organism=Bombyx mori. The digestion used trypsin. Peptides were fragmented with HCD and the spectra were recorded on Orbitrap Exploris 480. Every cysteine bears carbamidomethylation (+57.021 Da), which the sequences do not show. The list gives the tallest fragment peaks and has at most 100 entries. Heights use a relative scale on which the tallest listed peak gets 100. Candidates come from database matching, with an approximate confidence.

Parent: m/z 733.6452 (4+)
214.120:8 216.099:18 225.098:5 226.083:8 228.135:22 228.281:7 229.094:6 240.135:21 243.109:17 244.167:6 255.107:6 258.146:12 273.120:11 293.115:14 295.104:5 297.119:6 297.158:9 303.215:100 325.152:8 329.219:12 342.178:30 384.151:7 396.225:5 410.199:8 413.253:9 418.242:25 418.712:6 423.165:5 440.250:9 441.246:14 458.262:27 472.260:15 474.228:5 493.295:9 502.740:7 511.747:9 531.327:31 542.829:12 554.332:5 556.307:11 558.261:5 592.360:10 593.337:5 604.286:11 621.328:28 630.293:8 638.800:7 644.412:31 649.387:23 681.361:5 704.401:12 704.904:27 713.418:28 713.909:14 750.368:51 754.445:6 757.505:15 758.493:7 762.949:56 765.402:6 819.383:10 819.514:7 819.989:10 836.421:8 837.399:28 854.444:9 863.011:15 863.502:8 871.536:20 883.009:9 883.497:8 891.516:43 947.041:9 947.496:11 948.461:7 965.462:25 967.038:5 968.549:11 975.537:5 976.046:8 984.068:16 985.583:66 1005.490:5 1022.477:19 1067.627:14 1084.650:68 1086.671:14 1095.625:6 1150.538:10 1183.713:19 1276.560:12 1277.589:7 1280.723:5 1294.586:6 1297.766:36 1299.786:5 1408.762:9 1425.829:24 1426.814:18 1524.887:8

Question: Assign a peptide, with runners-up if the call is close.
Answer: KSLEYESQGQGSIVQNVVNNLIIDKR
Match confidence: almost certain

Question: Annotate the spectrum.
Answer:
ion	m/z
y2 +KR	303.215
y3 +D	418.242
y4 +I	531.327
y5 +I	644.412
y6 +L	757.505
y7 +N	871.536
y8 +N	985.583
y8(2+)	493.295
y9 +V	1084.650
y9(2+)	542.829
y10 +V	1183.713
y10(2+)	592.360
y11 +N	1297.766
y11(2+)	649.387
y12 +Q	1425.829
y12(2+)	713.418
y13 +V	1524.887
y13(2+)	762.949
y15(2+) +SI	863.011
y16(2+) +G	891.516
y18(2+) +GQ	984.068
b3 +KSL	329.219
b4 +E	458.262
b5 +Y	621.328
b6 +E	750.368
b7 +S	837.399
b8 +Q	965.462
b9 +G	1022.477
b9(2+)	511.747
b10 +Q	1150.538
b11(2+) +G	604.286
b12 +S	1294.586
y8-NH3	968.549
y9-NH3	1067.627
y11-NH3	1280.723
y12-H2O(2+)	704.401
y12-NH3(2+)	704.904
y13-NH3(2+)	754.445
y16-NH3(2+)	883.009
y17-NH3(2+)	947.041
y18-NH3(2+)	975.537
b4-H2O	440.250
b7-H2O	819.383
b7-H2O(2+)	410.199
b8-H2O(2+)	474.228
b9-H2O(2+)	502.740
b12-NH3	1277.589
b12-H2O(2+)	638.800
int. NV	214.120
int. SQ	216.099
int. VQ	228.135
int. NN	229.094
int. GSI-H2O	240.135
int. QN	243.109
int. SQG-H2O	255.107
int. GSI	258.146
int. SQG	273.120
int. EY	293.115
int. VQN	342.178
int. VQNV	441.246
y18-NH3(2+) isotope	976.046

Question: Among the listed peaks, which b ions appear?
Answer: b3, b4, b5, b6, b7, b8, b9, b10, b11 and b12.